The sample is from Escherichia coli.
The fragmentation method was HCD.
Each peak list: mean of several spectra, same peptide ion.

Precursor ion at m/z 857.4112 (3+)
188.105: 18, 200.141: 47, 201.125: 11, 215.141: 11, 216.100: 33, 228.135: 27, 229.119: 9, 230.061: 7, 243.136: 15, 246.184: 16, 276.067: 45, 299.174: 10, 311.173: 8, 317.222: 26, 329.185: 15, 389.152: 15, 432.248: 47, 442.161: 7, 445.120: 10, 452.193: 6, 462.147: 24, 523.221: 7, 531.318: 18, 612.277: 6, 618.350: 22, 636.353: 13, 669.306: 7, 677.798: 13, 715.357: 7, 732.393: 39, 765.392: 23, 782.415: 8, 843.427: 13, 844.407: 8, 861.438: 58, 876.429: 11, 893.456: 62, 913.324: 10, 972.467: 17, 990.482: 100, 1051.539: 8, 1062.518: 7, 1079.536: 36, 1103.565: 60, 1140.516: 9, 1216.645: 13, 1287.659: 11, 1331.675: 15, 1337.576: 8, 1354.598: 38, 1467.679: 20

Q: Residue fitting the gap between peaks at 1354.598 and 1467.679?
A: Measured gap 113.081 versus residue mass 113.084: a match to leucine or isoleucine (L/I).

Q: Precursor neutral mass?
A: 2569.212 Da, obtained as 3 × (m/z − 1.00728).

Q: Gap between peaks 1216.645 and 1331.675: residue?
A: The interval measures 115.030 and matches aspartate (D), residue mass 115.027.

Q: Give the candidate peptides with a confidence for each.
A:
  NTLLH[+57.0215]EQWC[+57.0215]DLLEENSVDAVK (confident)

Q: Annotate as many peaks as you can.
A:
ion	m/z
a(2)	188.105
int. DL-CO	201.125
int. TL	215.141
b(2)	216.100
int. DL	229.119
int. LE	243.136
y(2)	246.184
int. C[+57.0215]D	276.067
b(3)-H2O	311.173
y(3)	317.222
b(3)	329.185
int. C[+57.0215]DL	389.152
y(4)	432.248
int. H[+57.0215]EQ	452.193
int. WC[+57.0215]D	462.147
y(5)	531.318
y(6)	618.350
b(5)	636.353
b(10)++	677.798
y(7)	732.393
b(6)	765.392
y(8)-H2O	843.427
y(8)-NH3	844.407
y(8)	861.438
b(7)-NH3	876.429
b(7)	893.456
y(9)-H2O	972.467
y(9)	990.482
a(8)	1051.539
b(8)-NH3	1062.518
b(8)	1079.536
y(10)	1103.565
y(11)	1216.645
y(12)	1331.675
b(10)-NH3	1337.576
b(10)	1354.598
b(11)	1467.679

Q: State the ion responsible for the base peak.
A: m/z 990.482: y(9), the last 9 residues (EENSVDAVK), charge 1+.